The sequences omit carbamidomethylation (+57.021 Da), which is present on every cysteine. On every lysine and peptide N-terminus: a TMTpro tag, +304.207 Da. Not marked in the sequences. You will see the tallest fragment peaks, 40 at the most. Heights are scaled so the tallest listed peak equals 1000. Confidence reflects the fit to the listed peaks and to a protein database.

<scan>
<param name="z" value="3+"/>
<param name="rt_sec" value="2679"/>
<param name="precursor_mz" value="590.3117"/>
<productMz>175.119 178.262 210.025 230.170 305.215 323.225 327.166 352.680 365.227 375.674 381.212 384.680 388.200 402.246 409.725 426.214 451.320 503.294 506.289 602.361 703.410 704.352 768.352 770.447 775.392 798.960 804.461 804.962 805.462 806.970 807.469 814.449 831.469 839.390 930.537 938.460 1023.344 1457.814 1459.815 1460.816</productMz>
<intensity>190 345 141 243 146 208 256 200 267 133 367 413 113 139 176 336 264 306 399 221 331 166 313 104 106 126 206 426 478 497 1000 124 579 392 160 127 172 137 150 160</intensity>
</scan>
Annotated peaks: y1 175.119, y4 402.246, y5 503.294, y6 602.361, y7 703.410, y8 831.469, y9 930.537, b3 506.289, b5 768.352, b6 839.390, b7 938.460, y8-NH3 814.449, b5-CH4SO 704.352, b6-CH4SO 775.392, intact tag 305.215
Top candidate: SGGM[Oxidation]DAVQTVTGGLR
Match probability: 99%
Modified residues: oxidation on M4; Intensity explained: 35%; Bond coverage: 9 of 14; From protein: EH domain-containing protein 4 (Ehd4, Q9EQP2); Protein positions: 15-29; Organism: Mus musculus; Stretches of unproven order: S1-G3, M4-D5, G12-L14

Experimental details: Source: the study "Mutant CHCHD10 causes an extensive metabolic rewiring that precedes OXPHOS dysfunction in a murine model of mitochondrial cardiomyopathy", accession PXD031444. Organism of origin: Mus musculus. Conditions of this sample: material: heart. Enzyme: trypsin. Recorded with HCD fragmentation (instrument: Orbitrap Fusion Lumos).